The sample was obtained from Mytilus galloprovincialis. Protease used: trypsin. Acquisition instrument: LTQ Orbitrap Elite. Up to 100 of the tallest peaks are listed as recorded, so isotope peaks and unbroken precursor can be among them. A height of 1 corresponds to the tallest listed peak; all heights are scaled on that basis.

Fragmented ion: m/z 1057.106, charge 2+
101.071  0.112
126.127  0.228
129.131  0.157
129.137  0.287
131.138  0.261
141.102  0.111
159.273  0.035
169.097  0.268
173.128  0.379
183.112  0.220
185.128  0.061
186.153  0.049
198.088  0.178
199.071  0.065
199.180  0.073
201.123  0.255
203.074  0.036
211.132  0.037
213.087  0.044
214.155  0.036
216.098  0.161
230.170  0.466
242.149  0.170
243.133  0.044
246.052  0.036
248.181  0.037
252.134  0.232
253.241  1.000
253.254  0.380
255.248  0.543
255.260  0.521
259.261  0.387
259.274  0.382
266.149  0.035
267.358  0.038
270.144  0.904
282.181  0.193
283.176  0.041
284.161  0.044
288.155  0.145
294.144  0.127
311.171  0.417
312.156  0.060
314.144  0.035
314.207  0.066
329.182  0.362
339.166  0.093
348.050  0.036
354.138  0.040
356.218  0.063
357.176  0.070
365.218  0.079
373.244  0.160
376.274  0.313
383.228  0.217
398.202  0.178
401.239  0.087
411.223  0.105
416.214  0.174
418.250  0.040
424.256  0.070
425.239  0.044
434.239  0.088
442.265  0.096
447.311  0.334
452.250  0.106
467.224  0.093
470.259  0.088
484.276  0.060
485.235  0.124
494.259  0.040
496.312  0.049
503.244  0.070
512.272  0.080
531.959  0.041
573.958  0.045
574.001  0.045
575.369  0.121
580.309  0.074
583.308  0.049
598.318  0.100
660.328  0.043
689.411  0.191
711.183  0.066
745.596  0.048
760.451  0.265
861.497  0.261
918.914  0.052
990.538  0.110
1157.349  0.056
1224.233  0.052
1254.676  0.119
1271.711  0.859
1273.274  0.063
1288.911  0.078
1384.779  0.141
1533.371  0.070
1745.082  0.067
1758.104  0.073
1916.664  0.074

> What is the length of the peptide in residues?
Peptide length = 18 residues.

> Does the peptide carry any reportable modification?
Yes, modified as follows: a TMT 6/10/11-plex tag on K18.

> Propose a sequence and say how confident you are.
ISSIQSIIPALETANQAK(tmt)
How sure: 99%

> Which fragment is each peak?
y1 376.274; y2 447.311; y3 575.369; y4 689.411; y5 760.451; y6 861.497; y7 990.538; y10 1271.711; b2 201.123; b3 288.155; b4 401.239; y10-NH3 1254.676; b2-H2O 183.112; b3-H2O 270.144; b4-H2O 383.228; b5-NH3 512.272; b6-H2O 598.318; a2 173.128; a4 373.244; int(IPA) 282.181; int(SIQ-H2O) 311.171; int(ANQ) 314.144; int(SII) 314.207; int(SIQ) 329.182; int(PALE) 411.223; int(SSIQ) 416.214; int(IQSI) 442.265; int(PALETA) 583.308; immonium Q 101.071; cleaved tag 230.170; tag reporter 126.127; tag reporter 129.131; tag reporter 129.137; tag reporter 131.138

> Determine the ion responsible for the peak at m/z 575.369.
m/z 575.369 is y3: the last 3 residues (QAK), charge 1+.